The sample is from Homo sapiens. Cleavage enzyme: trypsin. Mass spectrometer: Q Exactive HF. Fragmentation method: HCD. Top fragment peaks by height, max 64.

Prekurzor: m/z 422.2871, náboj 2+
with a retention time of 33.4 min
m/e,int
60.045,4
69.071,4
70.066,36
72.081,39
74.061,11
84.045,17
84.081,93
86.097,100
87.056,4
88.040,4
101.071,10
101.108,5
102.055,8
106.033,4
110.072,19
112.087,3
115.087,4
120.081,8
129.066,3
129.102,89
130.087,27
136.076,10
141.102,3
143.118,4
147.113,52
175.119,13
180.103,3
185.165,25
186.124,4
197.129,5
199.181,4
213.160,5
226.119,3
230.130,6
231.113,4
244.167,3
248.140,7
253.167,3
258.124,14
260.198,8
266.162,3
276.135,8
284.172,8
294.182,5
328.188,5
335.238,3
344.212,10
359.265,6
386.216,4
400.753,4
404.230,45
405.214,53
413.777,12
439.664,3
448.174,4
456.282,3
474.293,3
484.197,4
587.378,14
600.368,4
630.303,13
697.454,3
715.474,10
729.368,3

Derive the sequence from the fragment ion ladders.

The uncharged mass of the precursor at m/z 422.2871 (2+) is 842.560 Da.

Series: y; read from: C-terminus; start: water plus a proton (19.018):
y1 147.113: +128.095 = K
y2 260.198: +113.085 = L/I
y3 359.265: +99.067 = V
y4 474.293: +115.028 = D
y5 587.378: +113.085 = L/I
y6 715.474: +128.096 = K
Delta (MH+ - last y): 128.09 = K

Assigned peptide KKIDVLK, theoretical mass 842.559 Da. The mass differences alone cannot distinguish L from I.

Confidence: 0.99
What each peak is:
- 72.081: imm V
- 84.081: imm K-NH3
- 86.097: imm L/I
- 88.040: imm D
- 101.108: a1
- 129.102: y1-H2O
- 130.087: y1-NH3
- 147.113: y1
- 260.198: y2
- 328.188: int IDV
- 359.265: y3
- 413.777: p-NH3++
- 456.282: y4-H2O
- 474.293: y4
- 587.378: y5
- 697.454: b6
- 715.474: y6